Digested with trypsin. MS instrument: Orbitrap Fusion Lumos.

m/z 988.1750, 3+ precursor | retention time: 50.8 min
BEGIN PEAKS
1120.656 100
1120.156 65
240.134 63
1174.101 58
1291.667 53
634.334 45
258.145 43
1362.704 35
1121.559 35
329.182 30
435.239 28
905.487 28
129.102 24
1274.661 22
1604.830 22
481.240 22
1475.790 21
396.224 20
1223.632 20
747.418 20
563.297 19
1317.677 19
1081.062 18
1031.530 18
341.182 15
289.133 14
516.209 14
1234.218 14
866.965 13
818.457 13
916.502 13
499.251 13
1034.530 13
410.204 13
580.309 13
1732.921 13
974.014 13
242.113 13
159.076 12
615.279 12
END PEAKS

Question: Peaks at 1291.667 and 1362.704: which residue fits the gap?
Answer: With a residue mass of 71.037, alanine (A) matches the gap of 71.037.

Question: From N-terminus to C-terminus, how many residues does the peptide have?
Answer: Number of residues: 28.

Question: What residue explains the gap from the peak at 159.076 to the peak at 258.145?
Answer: The observed gap, 99.069, agrees with the residue mass of valine (V), 99.068.

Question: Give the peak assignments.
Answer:
* 129.102 = y1-H2O
* 159.076 = b2
* 240.134 = b3-H2O
* 258.145 = b3
* 289.133 = int C[Carbamidomethyl]K
* 329.182 = b4
* 435.239 = y3
* 499.251 = b6-H2O
* 516.209 = int WVDD
* 563.297 = y4
* 634.334 = y5
* 747.418 = y6
* 818.457 = y7
* 866.965 = y16²⁺
* 905.487 = y8
* 916.502 = y17²⁺
* 974.014 = y18²⁺
* 1031.530 = y19²⁺
* 1034.530 = y9
* 1081.062 = y20²⁺
* 1121.559 = y10
* 1174.101 = y21²⁺
* 1223.632 = y22²⁺
* 1291.667 = y12
* 1317.677 = y24²⁺
* 1362.704 = y13
* 1475.790 = y14
* 1604.830 = y15
* 1732.921 = y16

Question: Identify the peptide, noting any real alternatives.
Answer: ASVASTVWVDDVKELAGLSESAIAQC[Carbamidomethyl]KK (99%)

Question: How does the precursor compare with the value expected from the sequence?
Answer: Theory gives m/z 988.1779; the error is then -2.9 ppm.

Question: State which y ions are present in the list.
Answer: y3, y4, y5, y6, y7, y8, y9, y10, y12, y13, y14, y15, y16, y17, y18, y19, y20, y21, y22 and y24.

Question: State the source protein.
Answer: M3 family peptidase (D2S45_04730, A0A424Z924), residues 211 to 238 (shared; other genes: 7).

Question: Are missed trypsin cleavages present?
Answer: After K13 and K27; 2 in total.